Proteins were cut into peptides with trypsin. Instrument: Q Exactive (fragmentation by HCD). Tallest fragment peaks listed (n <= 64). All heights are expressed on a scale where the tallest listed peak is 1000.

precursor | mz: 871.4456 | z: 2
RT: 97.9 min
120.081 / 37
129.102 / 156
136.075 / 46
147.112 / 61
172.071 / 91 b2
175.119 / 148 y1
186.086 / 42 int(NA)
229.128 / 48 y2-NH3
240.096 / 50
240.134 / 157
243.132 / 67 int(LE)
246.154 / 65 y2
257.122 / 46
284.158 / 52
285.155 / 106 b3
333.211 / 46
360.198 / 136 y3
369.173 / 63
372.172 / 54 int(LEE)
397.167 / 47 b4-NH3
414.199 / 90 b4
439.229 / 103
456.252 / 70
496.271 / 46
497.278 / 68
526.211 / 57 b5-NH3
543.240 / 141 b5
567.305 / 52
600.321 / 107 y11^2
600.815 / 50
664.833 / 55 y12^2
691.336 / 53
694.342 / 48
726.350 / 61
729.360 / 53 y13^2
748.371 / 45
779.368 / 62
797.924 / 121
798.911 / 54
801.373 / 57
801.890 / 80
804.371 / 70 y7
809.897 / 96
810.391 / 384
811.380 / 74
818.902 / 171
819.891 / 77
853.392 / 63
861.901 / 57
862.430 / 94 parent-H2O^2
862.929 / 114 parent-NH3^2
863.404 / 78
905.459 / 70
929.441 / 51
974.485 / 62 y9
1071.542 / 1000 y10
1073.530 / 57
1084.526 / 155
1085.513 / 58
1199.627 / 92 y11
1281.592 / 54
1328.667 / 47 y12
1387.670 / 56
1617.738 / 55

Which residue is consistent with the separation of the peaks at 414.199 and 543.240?
The observed gap, 129.041, agrees with the residue mass of glutamate (E), 129.043.

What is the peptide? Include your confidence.
* GNLEEKPGLSIEDNAR | 90%

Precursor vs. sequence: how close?
Against the calculated m/z of 871.4394, the error is +7.1 ppm.

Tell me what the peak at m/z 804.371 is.
m/z 804.371: y7, the last 7 residues (SIEDNAR), charge 1+.

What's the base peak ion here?
Peak m/z 1071.542 -> y10: the last 10 residues (PGLSIEDNAR), charge 1+.